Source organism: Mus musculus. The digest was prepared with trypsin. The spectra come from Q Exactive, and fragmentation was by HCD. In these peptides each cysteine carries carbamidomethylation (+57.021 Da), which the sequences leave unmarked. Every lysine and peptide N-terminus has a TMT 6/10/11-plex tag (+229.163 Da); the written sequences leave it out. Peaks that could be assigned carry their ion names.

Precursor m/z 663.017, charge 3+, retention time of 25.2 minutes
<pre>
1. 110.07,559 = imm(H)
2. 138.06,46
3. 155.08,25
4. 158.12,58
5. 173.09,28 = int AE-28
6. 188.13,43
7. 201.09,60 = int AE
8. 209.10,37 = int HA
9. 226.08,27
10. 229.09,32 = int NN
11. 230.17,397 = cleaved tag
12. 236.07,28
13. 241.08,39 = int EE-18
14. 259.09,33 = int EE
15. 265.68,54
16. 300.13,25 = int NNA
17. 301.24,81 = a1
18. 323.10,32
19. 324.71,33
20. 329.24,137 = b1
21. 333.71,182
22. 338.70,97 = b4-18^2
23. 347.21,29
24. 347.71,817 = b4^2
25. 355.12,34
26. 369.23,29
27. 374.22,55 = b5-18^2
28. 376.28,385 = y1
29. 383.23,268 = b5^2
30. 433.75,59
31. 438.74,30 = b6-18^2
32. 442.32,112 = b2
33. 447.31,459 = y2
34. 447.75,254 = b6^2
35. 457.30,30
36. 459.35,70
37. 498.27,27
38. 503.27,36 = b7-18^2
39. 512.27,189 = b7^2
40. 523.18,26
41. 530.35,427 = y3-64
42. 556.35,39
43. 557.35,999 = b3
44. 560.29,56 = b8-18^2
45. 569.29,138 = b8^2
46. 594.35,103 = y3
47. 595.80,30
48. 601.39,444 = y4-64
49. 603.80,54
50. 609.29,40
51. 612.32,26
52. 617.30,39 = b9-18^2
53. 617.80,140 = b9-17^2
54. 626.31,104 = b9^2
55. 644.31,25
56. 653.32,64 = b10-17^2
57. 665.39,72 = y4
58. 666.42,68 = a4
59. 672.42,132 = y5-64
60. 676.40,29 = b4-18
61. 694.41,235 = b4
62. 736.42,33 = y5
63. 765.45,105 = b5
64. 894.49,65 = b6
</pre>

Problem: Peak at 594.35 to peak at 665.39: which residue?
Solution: Observed 71.04, residue mass 71.04, matched to alanine (A).

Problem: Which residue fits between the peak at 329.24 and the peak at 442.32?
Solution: Gap: 113.08 | Match: leucine or isoleucine (L/I) | Residue mass: 113.08

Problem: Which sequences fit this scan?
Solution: VLDHAEENNAAM(ox)AK, 99%

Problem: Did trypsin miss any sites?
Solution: The peptide contains none.

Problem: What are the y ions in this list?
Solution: y1, y2, y3, y4 and y5.

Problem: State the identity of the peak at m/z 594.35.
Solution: That peak, m/z 594.35, is y3: the last 3 residues (MAK), charge 1+.

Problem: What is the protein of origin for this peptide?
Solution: Uracil phosphoribosyltransferase homolog (Uprt, B1AVZ0), residues 35 to 48.